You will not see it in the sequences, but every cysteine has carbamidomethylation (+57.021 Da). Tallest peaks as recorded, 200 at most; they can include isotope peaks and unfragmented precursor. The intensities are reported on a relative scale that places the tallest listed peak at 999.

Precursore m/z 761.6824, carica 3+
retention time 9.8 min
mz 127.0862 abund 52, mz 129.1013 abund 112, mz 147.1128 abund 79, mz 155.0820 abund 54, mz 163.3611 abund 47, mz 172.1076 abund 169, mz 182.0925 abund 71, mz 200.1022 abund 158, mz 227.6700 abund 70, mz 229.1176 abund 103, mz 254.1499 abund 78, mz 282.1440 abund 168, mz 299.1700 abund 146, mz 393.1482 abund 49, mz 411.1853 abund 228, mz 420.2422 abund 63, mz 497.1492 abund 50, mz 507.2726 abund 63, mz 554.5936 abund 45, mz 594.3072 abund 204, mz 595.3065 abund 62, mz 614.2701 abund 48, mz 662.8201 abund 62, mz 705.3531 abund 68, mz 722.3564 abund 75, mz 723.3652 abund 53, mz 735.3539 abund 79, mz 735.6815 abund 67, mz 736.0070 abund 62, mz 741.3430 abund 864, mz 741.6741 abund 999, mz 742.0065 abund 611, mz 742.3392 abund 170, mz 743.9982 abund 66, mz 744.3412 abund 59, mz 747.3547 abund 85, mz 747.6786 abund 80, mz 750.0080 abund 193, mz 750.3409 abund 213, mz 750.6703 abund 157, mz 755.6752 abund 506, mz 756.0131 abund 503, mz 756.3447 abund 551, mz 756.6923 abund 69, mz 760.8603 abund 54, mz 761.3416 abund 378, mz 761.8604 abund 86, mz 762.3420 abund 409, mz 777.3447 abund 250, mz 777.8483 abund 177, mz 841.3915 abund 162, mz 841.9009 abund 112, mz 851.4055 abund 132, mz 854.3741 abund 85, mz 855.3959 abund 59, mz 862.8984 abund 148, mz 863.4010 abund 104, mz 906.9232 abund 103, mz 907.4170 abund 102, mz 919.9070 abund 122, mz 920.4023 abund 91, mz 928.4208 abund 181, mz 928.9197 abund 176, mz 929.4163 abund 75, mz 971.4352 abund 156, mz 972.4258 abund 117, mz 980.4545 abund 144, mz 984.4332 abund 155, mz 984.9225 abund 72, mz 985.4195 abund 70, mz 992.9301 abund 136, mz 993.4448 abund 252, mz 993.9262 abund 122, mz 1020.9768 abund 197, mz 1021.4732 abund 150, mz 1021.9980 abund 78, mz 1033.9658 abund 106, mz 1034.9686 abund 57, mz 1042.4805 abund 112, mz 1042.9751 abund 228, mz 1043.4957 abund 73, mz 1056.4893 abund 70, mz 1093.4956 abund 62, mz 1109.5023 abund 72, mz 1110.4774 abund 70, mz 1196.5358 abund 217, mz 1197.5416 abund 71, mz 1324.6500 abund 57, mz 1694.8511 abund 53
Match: QAVEMK(carb)NDKSEEEQSSSSVK
Est. probability: 90%
Other possibilities: none close
Modifications: carbamylation on K6; Chemical formula: C90H151N27O40S; Calculated monoisotopic mass: 2282.0332 Da; Precursor error: -3.4 ppm; Share of listed intensity explained: 46%; Taxon: Homo sapiens; Residues whose order the peaks leave open: Q1-A2, N7-D8, S17-V19
Explained peaks: y1 147.11; y4 420.24; y5 507.27; y6 594.31; y7 722.36; y8 851.41; y9 980.45; y10 1109.50; y11 1196.54; y12++ 662.82; y14++ 777.34; y15++ 862.90; y16++ 928.42; y17++ 992.93; y18++ 1042.48; b2 200.10; b3 299.17; y1-H2O 129.10; y7-NH3 705.35; y15-NH3++ 854.37; y16-NH3++ 919.91; y17-NH3++ 984.43; y18-NH3++ 1033.97; b2-H2O 182.09; b3-NH3 282.14; b4-NH3 411.19; a2 172.11; precursor-H2O+++ 755.68; int. VE 229.12; y6 isotope 595.31; y7 isotope 723.37; precursor-H2O+++ isotope 756.01; precursor-H2O+++ 2nd isotope 756.34; y14++ isotope 777.85; y15++ isotope 863.40; y16-NH3++ isotope 920.40; y16++ isotope 928.92; y16++ 2nd isotope 929.42; y18++ isotope 1042.98; y11 isotope 1197.54

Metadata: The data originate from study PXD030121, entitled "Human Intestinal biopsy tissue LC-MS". The sample was sourced from Homo sapiens. Recorded for this sample: material: colon biopsy tissue; clinical group: severe ulcerative colitis; treatment: none (no infliximab history). Protease used: trypsin. The instrument in this experiment was Orbitrap Exploris 480; ions were fragmented by HCD.